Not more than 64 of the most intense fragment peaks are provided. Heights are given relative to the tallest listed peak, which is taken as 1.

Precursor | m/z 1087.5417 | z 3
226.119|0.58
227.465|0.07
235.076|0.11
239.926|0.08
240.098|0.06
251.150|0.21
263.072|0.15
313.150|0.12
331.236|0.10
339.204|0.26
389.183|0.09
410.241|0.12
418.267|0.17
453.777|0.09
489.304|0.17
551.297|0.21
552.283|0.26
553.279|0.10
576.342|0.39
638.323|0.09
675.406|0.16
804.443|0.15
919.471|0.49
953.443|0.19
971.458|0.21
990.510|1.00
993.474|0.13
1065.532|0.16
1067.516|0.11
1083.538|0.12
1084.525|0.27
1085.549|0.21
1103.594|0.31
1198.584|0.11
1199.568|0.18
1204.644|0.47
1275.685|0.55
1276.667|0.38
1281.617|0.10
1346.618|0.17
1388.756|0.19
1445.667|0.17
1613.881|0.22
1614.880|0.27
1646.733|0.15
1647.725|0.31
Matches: {"HLSN(+0.98)VSSTGSIDM(+15.99)VDSPQLATLADEVSASLAK": 0.45, "HLSNVSSTGSIDM(+15.99)VDSPQLATLADEVSASLAK picked at isotope +1": 0.10}
Assigned peaks for the leading candidate: 990.510 = y10+ | 226.119 = internal PQ | 1275.685 = y13+ | 919.471 = y9+ | 1204.644 = y12+ | 576.342 = y6+ | 1647.725 = b16+ | 1103.594 = y11+ | 1084.525 = b11+ | 1614.880 = y16+ M+1 | 339.204 = internal PQL | 552.283 = b5+ | 1613.881 = y16+ | 971.458 = b10+ | 251.150 = b2+ | 953.443 = b10-H2O+ | 1388.756 = y14+ | 1199.568 = b12+ | 418.267 = y4+ | 489.304 = y5+ | 1445.667 = b14+ | 675.406 = y7+ | 263.072 = internal DM(+15.99) | 804.443 = y8+ | 993.474 = b19++ | 313.150 = internal SPQ | 410.241 = internal PQLA | 1067.516 = b11-NH3+ | 235.076 = internal DM(+15.99)-CO | 331.236 = y3+

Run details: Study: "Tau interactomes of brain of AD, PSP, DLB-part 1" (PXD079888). The sample under study is from Homo sapiens. Sample details: material: postmortem brain; clinical group: dementia with Lewy bodies; treatment: pull-down with T18 anti-misfolded tau antibody. Enzyme used for proteolysis: trypsin. Instrument: Q Exactive (fragmentation by HCD).